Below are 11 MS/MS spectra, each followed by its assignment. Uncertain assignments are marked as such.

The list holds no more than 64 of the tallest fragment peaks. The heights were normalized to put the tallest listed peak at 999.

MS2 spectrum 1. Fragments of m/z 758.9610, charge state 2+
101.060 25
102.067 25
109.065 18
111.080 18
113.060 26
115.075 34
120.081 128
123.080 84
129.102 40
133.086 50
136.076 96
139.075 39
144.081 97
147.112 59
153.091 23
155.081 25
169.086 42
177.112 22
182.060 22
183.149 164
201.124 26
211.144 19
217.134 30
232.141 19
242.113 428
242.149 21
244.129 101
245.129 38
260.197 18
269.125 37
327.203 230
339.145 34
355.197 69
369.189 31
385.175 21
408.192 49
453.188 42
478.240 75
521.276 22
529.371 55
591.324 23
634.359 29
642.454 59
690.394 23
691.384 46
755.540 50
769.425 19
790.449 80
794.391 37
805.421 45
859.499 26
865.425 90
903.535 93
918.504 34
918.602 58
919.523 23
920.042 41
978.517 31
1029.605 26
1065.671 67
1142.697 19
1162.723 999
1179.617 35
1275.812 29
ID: SGPLPFYLLGVLIK
Certainty: 0.99
Modified residues: none
Interpreted peaks: imm F (120.081); y1-H2O (129.102); imm Y (136.076); y1 (147.112); GP internal (155.081); PL-CO internal (183.149); PL internal (211.144); PF-CO internal (217.134); b3 (242.113); PF internal (245.129); y2 (260.197); a4 (327.203); b4 (355.197); PFY internal (408.192); LPFY internal (521.276); y5 (529.371); PFYLL internal (634.359); y6 (642.454); PFYLLG internal (691.384); y7 (755.540); y8 (918.602); y9 (1065.671); y10 (1162.723); y11 (1275.812)

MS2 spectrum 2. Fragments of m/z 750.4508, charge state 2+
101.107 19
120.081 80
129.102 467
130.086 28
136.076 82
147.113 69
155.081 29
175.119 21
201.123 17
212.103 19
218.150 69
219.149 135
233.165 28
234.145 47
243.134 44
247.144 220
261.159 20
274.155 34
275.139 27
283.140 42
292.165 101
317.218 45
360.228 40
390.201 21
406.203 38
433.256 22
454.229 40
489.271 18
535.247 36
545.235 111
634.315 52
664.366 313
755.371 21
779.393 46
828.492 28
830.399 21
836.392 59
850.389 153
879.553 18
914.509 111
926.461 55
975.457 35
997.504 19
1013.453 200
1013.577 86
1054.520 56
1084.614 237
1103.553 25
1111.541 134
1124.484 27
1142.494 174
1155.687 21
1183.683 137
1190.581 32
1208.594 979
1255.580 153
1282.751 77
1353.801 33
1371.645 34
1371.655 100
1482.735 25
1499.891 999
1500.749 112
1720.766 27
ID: YIRPVVADVAVVAK
Certainty: 0.99
Modified residues: none
Interpreted peaks: imm K (101.107); y1-H2O (129.102); y1-NH3 (130.086); imm Y (136.076); y1 (147.113); y2-NH3 (201.123); y2 (218.150); y3 (317.218); b3 (433.256); b8 (914.509); b9 (1013.577); b10 (1084.614); a11 (1155.687); b11 (1183.683); b12 (1282.751); precursor (1499.891)

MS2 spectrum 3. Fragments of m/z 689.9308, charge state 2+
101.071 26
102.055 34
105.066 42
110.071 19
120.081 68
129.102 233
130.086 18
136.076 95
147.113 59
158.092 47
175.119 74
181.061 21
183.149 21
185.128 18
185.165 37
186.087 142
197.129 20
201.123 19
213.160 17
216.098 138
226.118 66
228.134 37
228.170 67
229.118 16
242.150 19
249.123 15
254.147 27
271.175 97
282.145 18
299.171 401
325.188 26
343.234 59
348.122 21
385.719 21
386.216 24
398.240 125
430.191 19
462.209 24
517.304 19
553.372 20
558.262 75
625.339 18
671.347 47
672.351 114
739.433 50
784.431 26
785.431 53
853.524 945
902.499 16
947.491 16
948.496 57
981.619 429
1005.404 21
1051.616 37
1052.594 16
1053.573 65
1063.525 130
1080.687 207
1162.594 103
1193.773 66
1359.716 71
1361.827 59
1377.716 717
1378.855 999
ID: NALVKPVIVNVGR
Certainty: 0.90
Modified residues: none
Interpreted peaks: a2 (158.092); y1 (175.119); b2 (186.087); a3 (271.175); b3-NH3 (282.145); b3 (299.171); b4 (398.240); y8 (853.524); y9 (981.619); y10 (1080.687); y11 (1193.773); precursor (1378.855)

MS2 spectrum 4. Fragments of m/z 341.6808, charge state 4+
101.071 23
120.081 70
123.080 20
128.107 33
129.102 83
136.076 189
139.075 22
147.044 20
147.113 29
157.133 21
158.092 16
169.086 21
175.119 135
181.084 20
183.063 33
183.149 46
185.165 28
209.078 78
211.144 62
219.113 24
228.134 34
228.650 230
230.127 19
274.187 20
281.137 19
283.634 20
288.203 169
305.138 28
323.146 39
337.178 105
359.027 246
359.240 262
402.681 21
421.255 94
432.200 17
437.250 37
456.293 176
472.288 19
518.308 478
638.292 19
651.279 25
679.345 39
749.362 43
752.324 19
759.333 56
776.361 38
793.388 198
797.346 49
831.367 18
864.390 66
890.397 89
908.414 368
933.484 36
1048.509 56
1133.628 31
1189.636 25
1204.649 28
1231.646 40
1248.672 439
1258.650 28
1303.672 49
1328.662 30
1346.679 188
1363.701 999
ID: YC[+57.0215]KRYHPIAR
Certainty: 0.85
Modified residues: carbamidomethylation on C2; Protein match: Uncharacterized protein LOC142175271 (LOC142175271, A0AC58TL65)
Interpreted peaks: imm Y (136.076); y1-NH3 (158.092); y1 (175.119); y4++ (228.650); precursor-H2O++++ (337.178); y3 (359.240); y4 (456.293); b6 (908.414); precursor (1363.701)

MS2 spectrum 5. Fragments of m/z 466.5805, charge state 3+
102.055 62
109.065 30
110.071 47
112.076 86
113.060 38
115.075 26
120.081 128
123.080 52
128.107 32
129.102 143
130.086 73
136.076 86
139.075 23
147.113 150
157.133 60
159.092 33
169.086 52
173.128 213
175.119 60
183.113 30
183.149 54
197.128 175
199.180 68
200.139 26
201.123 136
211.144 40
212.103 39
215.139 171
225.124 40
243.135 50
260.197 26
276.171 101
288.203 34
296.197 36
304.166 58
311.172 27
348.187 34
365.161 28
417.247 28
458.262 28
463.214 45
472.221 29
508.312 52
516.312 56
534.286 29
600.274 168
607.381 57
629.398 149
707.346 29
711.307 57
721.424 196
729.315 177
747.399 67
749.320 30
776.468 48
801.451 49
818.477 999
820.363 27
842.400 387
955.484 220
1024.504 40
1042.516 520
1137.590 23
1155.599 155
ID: ELLSLLEHDNSK
Certainty: 0.99
Modified residues: none
Interpreted peaks: a1 (102.055); y2-NH3++ (109.065); imm H (110.071); y1-H2O (129.102); y1-NH3 (130.086); y1 (147.113); a2 (215.139); b2-H2O (225.124); b2 (243.135); y3 (348.187); y6++ (365.161); y4 (463.214); y5 (600.274); y6-H2O (711.307); y6 (729.315); y7 (842.400); y8 (955.484); y9-H2O (1024.504); y9 (1042.516); y10-H2O (1137.590); y10 (1155.599)

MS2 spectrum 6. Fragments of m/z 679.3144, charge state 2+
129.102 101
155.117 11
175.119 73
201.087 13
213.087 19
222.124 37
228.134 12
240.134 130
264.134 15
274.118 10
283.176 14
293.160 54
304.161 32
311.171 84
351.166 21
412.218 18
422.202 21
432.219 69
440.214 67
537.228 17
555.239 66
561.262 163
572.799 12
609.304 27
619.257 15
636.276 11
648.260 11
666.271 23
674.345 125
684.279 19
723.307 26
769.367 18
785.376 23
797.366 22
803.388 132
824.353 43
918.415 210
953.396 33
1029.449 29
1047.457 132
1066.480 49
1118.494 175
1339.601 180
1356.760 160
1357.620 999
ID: [-17.0265]-QKAEDEIEQER
Certainty: 0.99
Modified residues: cyclisation to pyroglutamate on the N-terminus
Interpreted peaks: y1 (175.119); AE internal (201.087); b2-H2O (222.124); b2 (240.134); a3 (283.176); b3-H2O (293.160); y2 (304.161); b3 (311.171); a4 (412.218); b4-H2O (422.202); y3 (432.219); b4 (440.214); b5-H2O (537.228); b5 (555.239); y4 (561.262); b6-H2O (666.271); y5 (674.345); b6 (684.279); a7 (769.367); y6-H2O (785.376); b7 (797.366); y6 (803.388); y7 (918.415); y8-H2O (1029.449); y8 (1047.457); y9 (1118.494); precursor (1357.620)

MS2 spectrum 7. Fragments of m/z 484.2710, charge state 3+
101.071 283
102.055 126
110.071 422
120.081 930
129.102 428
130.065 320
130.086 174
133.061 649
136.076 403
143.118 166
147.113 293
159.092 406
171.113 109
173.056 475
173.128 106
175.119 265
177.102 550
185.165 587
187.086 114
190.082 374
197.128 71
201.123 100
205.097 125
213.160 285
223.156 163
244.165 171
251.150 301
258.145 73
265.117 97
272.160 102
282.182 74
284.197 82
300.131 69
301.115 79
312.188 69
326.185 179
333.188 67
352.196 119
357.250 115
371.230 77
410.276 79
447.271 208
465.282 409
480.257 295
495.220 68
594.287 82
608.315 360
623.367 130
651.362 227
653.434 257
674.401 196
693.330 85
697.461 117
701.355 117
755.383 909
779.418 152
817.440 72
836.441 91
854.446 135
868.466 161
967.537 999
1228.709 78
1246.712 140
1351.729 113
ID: VAAAHAIGSIAENVK
Certainty: 0.90
Modified residues: none
Interpreted peaks: imm E (102.055); imm H (110.071); y1-H2O (129.102); y1-NH3 (130.086); a2 (143.118); y1 (147.113); b2 (171.113); y8 (817.440); y14 (1351.729)

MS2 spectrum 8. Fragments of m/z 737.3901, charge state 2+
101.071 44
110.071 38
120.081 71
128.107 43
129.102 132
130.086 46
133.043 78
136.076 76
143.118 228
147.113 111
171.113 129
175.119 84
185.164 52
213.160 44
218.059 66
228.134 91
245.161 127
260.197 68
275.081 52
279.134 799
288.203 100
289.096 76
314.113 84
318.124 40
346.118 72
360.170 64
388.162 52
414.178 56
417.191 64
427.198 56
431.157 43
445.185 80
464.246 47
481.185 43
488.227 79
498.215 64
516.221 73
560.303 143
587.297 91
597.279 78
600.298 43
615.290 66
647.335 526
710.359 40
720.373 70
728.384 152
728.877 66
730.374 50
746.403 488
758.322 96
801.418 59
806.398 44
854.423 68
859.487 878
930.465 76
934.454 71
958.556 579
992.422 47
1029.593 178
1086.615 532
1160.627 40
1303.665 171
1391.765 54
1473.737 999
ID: GLGC[+57.0215]GAVLVSGNELK
Certainty: 0.99
Modified residues: carbamidomethylation on C4
Interpreted peaks: y1-H2O (129.102); y1-NH3 (130.086); imm C(cam) (133.043); a2 (143.118); y1 (147.113); b2 (171.113); VL-CO internal (185.164); VL internal (213.160); GC[+57.0215] internal (218.059); b3 (228.134); y2 (260.197); GC[+57.0215]G internal (275.081); C[+57.0215]GA internal (289.096); GC[+57.0215]GA internal (346.118); a4 (360.170); b4 (388.162); a5 (417.191); b5 (445.185); a6 (488.227); b6-H2O (498.215); b6 (516.221); y5 (560.303); a7 (587.297); b7-H2O (597.279); b7 (615.290); y6 (647.335); b8-H2O (710.359); precursor-NH3++ (728.877); y7 (746.403); y8 (859.487); y9 (958.556); y10 (1029.593); y11 (1086.615); y13 (1303.665)

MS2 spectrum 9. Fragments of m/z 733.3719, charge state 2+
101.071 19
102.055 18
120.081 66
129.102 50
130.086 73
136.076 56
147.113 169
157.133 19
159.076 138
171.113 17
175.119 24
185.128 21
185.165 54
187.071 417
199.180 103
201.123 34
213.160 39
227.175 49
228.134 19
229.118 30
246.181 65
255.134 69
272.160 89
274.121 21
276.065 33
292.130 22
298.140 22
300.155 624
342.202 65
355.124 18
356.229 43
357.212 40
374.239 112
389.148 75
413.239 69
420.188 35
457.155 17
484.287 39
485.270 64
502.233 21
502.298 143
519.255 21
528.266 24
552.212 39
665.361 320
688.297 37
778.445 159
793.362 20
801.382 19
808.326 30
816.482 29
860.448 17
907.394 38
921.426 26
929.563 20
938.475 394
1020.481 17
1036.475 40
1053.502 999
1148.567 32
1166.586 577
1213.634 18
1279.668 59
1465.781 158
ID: DALLDC[+57.0215]LYQQVK
Certainty: 0.99
Modified residues: carbamidomethylation on C6
Interpreted peaks: imm Q (101.071); y1-H2O (129.102); y1-NH3 (130.086); imm Y (136.076); y1 (147.113); AL-CO internal (157.133); a2 (159.076); AL internal (185.128); b2 (187.071); LL-CO internal (199.180); LD-CO internal (201.123); LL internal (227.175); QV internal (228.134); LD internal (229.118); y2 (246.181); a3 (272.160); C[+57.0215]L internal (274.121); DC[+57.0215] internal (276.065); YQ internal (292.130); b3 (300.155); LLD internal (342.202); y3-H2O (356.229); y3-NH3 (357.212); y3 (374.239); LDC[+57.0215] internal (389.148); b4 (413.239); YQQ internal (420.188); y4-H2O (484.287); y4-NH3 (485.270); LLDC[+57.0215] internal (502.233); y4 (502.298); YQQV internal (519.255); b5 (528.266); DC[+57.0215]LY internal (552.212); y5 (665.361); b6 (688.297); y6 (778.445); b7 (801.382); y7 (938.475); y8-NH3 (1036.475); y8 (1053.502); y9-H2O (1148.567); y9 (1166.586); y10 (1279.668)

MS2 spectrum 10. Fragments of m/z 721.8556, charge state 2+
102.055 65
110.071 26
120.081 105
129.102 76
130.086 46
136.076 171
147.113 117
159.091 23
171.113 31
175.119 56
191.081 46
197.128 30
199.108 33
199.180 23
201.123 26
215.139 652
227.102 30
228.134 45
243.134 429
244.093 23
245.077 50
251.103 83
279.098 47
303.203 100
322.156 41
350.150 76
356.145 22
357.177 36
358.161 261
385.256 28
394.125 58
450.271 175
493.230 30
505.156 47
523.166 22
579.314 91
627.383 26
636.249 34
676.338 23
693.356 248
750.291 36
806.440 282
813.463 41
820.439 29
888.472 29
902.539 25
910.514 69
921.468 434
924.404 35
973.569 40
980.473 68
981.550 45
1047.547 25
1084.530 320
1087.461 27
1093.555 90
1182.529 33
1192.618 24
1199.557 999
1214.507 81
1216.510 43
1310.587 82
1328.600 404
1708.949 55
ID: YWLC[+57.0215]AATETSIK
Certainty: 0.70
Interpreted peaks: imm E (102.055); y1-H2O (129.102); y1-NH3 (130.086); imm Y (136.076); y1 (147.113); imm W (159.091); a2 (322.156); b2 (350.150); y8 (820.439); y9 (980.473); y10 (1093.555)

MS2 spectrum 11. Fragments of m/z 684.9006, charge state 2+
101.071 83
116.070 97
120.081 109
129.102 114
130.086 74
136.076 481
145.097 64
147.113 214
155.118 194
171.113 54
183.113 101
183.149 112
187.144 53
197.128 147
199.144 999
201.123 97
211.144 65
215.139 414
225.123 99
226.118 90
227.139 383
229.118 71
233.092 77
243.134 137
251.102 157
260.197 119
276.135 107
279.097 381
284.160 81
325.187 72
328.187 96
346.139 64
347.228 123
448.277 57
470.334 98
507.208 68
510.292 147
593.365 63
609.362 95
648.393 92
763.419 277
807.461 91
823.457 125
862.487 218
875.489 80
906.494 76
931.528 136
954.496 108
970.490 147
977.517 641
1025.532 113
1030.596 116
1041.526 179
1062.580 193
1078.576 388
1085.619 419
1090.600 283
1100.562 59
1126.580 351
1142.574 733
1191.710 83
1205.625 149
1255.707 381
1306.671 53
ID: LPQVSNM[+15.9949]LPLLK
Certainty: 0.90
Modified residues: oxidation on M7
Interpreted peaks: imm Q (101.071); y1-H2O (129.102); y1-NH3 (130.086); y1 (147.113); a2 (183.149); b2 (211.144); y2 (260.197); y4 (470.334); y8 (931.528); y9 (1030.596); y11-CH4SO (1191.710); y11 (1255.707)

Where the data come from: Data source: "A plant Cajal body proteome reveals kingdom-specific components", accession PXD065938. The sample under study is from Nicotiana benthamiana. Digestion was done with trypsin. Processing: isotope clusters collapsed and converted to charge 1; other peaks left as measured.